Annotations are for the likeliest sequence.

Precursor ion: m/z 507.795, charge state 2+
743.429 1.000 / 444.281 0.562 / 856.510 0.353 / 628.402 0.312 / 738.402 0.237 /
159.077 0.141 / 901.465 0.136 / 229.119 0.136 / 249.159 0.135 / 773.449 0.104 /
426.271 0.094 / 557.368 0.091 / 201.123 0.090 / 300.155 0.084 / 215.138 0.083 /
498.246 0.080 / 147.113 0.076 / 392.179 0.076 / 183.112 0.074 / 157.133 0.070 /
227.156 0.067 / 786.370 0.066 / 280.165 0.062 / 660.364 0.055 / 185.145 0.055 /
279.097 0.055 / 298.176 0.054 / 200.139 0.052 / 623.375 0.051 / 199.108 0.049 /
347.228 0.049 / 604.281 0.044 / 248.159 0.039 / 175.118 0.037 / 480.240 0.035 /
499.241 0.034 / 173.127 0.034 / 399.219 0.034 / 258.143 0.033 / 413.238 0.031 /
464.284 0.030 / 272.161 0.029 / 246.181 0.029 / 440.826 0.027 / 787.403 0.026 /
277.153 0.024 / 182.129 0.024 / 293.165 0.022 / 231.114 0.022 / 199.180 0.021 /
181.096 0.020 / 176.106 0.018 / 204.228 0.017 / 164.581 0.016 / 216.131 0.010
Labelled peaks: y(1) = 147.113 | b(2) = 159.077 | TV-CO internal = 173.127 | PT-H2O internal = 181.096 | TV-H2O internal = 183.112 | PT internal = 199.108 | TV internal = 201.123 | ID internal = 229.119 | y(2) = 246.181 | b(3) = 272.161 | PTV-H2O internal = 280.165 | PTV internal = 298.176 | AID internal = 300.155 | y(3) = 347.228 | IDAL internal = 413.238 | y(4)-H2O = 426.271 | y(4) = 444.281 | y(9) 2+ = 464.284 | y(5) = 557.368 | y(6) = 628.402 | y(7) = 743.429 | y(8) = 856.510
Assignment: SAIDALPTVK 99%
Modifications: none; Matched intensity: 65%; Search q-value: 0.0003; Neutral mass: 1013.575 Da
Probably mixed in: LYDYLVTK (2+, m/z 507.78): y(2) = 248.159 | b(2) = 277.153 | b(3) = 392.179 | y(5) = 623.375 | y(6) = 738.402 | y(7) = 901.465

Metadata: The analysed material came from Arabidopsis thaliana. The sample: material: cell suspension culture; extract: GSrhino affinity purification, on-bead digest. Protein cleavage by trypsin. Instrument | Q Exactive.